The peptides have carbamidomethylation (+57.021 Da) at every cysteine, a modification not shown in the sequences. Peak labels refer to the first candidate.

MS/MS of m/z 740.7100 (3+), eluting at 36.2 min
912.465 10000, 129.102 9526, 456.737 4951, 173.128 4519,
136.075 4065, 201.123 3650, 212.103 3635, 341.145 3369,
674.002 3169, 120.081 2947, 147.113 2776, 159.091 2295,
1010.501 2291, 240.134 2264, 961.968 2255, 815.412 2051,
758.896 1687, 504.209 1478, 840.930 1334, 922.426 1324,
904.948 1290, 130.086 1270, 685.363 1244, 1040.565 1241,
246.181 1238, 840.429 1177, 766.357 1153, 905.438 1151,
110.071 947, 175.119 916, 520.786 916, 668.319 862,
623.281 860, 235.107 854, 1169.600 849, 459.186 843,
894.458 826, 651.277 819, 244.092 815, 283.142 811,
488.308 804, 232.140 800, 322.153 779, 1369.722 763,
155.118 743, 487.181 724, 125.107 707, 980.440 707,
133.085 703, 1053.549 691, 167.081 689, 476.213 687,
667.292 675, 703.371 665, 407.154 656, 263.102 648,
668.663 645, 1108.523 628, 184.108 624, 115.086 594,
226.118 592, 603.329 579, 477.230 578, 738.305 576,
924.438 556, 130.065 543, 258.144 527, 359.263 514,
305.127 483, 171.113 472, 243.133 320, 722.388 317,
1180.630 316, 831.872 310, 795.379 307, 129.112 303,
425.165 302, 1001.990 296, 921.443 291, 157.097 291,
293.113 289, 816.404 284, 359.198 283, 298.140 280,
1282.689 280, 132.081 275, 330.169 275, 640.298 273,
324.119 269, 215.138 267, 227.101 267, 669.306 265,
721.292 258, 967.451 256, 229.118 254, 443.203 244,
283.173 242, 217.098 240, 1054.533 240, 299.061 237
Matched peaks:
y1 +K: 147.113
y2 +V: 246.181
y3 +L: 359.263
y4 +E: 488.308
y5 +D: 603.329
y7 +PD: 815.412
y8 +P: 912.465
y8²⁺: 456.737
y9 +K: 1040.565
y9²⁺: 520.786
y10 +E: 1169.600
y11 +L: 1282.689
y12 +S: 1369.722
y12²⁺: 685.363
y13²⁺ +F: 758.896
y14²⁺ +Y: 840.429
y15²⁺ +E: 904.948
y16²⁺ +N: 961.968
y17²⁺ +P: 1010.501
y17³⁺: 674.002
b2 +LS: 201.123
y1-H2O: 129.102
y1-NH3: 130.086
y8-H2O: 894.458
y17-NH3²⁺: 1001.990
b16-H2O²⁺: 922.426
a2: 173.128
internal PN-CO: 184.108
internal PN: 212.103
internal LE-CO: 215.138
internal FS-H2O: 217.098
internal FS: 235.107
internal EK-H2O: 240.134
internal LE: 243.133
internal NE: 244.092
internal EK: 258.144
internal EY: 293.113
internal PNE: 341.145
internal NEY: 407.154
internal PPDD: 425.165
internal FSLE: 477.230
internal PNEY: 504.209
internal PNEYF: 651.277
internal PPDDEL: 667.292
internal PDDELV: 669.306
internal PNEYFS: 738.305
imm. F: 120.081
imm. Y: 136.075
y14²⁺ M+1: 840.930
Peptide matches:
1) LSPNEYFSLEKPPDDELVK (secure)
Mods: none
Elemental formula: C101H154N22O34
Calculated monoisotopic mass: 2219.0998 Da
Precursor mass error: +3.8 ppm
Matched intensity: 75%
Backbone bonds with an ion: 16 of 18
Organism: Homo sapiens
Observed mass: 2219.108 Da
Order not shown by the fragments: L1-S2, P13-D14

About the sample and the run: The sample derives from Homo sapiens. Urine ultrafiltration separating proteins (retentate, digested) from endogenous peptides (filtrate); each fractionated into pooled fractions (3-5, 6, 7-9); LC-MS/MS on Q Exactive, duplicate injections. Recorded for this sample: material: urine; clinical group: healthy; extract: protein fraction (ultrafiltration retentate, digested); fraction: fraction 6; method: LC-MS/MS, Q Exactive. Fragmentation: HCD.